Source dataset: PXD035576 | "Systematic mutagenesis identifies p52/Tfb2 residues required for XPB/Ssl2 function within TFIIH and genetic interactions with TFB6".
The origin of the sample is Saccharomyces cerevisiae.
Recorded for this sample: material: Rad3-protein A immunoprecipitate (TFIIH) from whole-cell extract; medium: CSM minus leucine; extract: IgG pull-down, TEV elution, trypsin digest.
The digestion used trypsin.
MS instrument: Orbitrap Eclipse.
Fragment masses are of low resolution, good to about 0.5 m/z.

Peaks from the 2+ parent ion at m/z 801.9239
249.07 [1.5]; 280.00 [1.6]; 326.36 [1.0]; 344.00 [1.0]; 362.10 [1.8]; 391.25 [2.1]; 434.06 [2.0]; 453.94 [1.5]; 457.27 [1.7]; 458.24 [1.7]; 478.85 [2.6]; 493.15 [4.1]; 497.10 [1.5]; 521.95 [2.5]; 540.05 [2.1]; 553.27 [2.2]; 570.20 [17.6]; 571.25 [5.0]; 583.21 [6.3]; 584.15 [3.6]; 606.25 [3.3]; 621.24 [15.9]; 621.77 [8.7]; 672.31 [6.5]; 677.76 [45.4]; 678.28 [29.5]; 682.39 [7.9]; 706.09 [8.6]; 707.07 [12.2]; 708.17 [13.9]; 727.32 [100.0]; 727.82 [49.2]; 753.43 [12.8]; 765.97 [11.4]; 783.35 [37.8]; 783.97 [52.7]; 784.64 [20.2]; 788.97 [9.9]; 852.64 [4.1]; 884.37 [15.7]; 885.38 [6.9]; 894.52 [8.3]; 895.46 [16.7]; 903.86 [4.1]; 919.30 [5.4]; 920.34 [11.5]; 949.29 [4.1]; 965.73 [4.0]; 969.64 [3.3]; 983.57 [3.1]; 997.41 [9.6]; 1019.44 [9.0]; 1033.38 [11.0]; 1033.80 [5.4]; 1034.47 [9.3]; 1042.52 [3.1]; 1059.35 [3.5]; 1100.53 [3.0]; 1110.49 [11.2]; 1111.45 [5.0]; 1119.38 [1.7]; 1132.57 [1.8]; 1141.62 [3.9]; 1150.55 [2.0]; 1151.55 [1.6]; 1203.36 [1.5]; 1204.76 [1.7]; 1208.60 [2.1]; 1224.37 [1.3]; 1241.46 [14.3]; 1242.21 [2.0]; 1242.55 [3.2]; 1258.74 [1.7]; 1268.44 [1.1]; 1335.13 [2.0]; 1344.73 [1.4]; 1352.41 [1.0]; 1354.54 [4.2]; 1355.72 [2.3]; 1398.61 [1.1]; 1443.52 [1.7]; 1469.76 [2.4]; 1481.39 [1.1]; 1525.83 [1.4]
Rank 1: MNPQVSNIIIMLVM
Est. probability: 90%
Mods: none
Monoisotopic mass: 1601.8343 Da
Matched intensity: 16%
Cleavages seen: 6 of 13
Protein match: SRP-independent targeting protein 3 (PHO88, P38264)
Position in protein: 1-14
Precursor neutral mass: 1601.833 Da
Interpreted peaks:
ion	m/z
b5	570.20
b8	884.37
b11	1241.46
b10	1110.49
y9	1033.38
b9	997.41
b8 M+1	885.38
b5 M+1	571.25
b10 M+1	1111.45
b12	1354.54
y4	493.15
y5	606.25
b12 M+1	1355.72
b5-NH3	553.27
y3	362.10
y2	249.07